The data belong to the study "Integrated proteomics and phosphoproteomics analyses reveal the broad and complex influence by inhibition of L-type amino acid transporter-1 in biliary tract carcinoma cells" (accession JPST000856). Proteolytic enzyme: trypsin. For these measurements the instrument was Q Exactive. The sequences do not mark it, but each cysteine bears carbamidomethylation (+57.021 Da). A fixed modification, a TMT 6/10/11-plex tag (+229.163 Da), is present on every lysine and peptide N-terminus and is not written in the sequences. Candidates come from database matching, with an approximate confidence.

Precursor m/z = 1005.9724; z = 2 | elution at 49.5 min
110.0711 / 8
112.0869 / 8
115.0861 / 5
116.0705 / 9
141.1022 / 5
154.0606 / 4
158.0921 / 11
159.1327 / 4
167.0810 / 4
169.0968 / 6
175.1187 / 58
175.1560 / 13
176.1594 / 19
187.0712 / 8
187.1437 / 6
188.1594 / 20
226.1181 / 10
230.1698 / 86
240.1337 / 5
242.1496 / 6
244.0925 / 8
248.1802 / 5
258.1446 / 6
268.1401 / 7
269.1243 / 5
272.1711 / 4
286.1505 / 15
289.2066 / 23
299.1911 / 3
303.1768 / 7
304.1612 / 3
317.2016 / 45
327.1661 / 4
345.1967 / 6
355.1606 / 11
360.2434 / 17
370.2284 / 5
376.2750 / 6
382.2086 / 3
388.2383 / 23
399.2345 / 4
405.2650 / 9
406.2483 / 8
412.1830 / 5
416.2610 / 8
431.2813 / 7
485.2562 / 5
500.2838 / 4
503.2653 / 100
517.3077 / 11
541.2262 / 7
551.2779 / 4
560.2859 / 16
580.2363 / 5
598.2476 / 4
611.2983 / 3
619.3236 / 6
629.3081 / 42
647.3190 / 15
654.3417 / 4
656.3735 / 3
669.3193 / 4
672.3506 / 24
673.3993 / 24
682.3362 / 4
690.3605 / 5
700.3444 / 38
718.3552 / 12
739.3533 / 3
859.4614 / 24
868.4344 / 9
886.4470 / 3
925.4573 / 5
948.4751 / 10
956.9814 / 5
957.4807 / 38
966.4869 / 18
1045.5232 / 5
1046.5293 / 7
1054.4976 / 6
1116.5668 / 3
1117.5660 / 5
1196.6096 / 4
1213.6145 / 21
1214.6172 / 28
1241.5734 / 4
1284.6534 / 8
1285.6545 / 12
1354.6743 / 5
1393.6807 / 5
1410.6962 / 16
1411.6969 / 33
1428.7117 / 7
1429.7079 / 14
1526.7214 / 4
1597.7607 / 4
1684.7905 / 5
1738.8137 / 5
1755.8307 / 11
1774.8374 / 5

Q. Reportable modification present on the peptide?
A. Yes, the peptide is modified: phosphorylation on S5.

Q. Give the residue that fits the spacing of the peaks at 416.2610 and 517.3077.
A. Here the gap is 101.0467, a match for threonine (T) with its residue mass of 101.0477.

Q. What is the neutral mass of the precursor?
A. 2009.930 Da, the result of (m/z minus 1.00728) times 2.

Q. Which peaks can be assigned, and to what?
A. 175.1187 = y1; 303.1768 = y2; 416.2610 = y3; 517.3077 = y4; 673.3993 = y6; 859.4614 = y8; 1045.5232 = y10; 1116.5668 = y11; 1213.6145 = y12; 1284.6534 = y13; 317.2016 = b1; 388.2383 = b2; 503.2653 = b3; 560.2859 = b4; 158.0921 = y1-NH3; 286.1505 = y2-NH3; 399.2345 = y3-NH3; 500.2838 = y4-NH3; 656.3735 = y6-NH3; 1410.6962 = y15-H3PO4; 370.2284 = b2-H2O; 485.2562 = b3-H2O; 629.3081 = b5-H3PO4; 700.3444 = b6-H3PO4; 868.4344 = b8-H3PO4; 925.4573 = b9-H3PO4; 1054.4976 = b10-H3PO4; 289.2066 = a1; 360.2434 = a2; 956.9814 = precursor-H3PO4++; 141.1022 = int AP-CO; 169.0968 = int AP; 187.0712 = int AD; 226.1181 = int PAG; 240.1337 = int APA; 242.1496 = int LQ; 244.0925 = int ADG; 258.1446 = int GVT; 355.1606 = int PAGE; 412.1830 = int PAGEG; 541.2262 = int PAGEGE; 112.0869 = R-NH3 immonium; 230.1698 = tag ion; 1214.6172 = y12 M+1; 1285.6545 = y13 M+1

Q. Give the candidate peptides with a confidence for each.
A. SADGS[+79.9663]APAGEGEGVTLQR
Estimated confidence: secure, 99%